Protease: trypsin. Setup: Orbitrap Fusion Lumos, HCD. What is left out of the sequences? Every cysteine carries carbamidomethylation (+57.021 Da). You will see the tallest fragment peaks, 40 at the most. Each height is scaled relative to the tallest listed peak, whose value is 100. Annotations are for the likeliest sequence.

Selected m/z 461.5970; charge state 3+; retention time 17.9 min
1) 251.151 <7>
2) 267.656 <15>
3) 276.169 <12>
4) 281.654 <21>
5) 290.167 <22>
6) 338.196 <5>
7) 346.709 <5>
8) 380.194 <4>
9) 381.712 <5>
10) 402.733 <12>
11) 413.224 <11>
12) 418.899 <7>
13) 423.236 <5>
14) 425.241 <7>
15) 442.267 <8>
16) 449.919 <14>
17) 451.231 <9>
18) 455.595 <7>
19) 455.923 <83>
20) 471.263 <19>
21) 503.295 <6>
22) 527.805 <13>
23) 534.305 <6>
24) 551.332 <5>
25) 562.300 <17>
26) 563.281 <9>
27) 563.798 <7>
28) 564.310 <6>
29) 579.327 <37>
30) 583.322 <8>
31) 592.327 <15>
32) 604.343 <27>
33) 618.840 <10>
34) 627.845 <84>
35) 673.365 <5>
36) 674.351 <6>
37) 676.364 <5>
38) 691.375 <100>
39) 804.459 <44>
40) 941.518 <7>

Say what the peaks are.
503.30: y4; 604.34: y5; 691.38: y6; 804.46: y7; 402.73: y7++; 941.52: y8; 471.26: y8++; 527.81: y9++; 592.33: y10++; 627.85: y11++; 418.90: y11+++; 442.27: b4; 579.33: b5; 290.17: b5++; 346.71: b6++; 583.32: b10++; 618.84: b11++; 673.37: y6-H2O; 674.35: y6-NH3; 425.24: b4-NH3; 562.30: b5-NH3; 281.65: b5-NH3++; 338.20: b6-NH3++; 381.71: b7-NH3++; 551.33: a5; 455.60: parent-H2O+++; 455.92: parent-NH3+++; 251.15: int. LH; 380.19: int. ELH; 451.23: int. AELH

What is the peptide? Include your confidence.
{"KAELHLSTERAK": 0.99}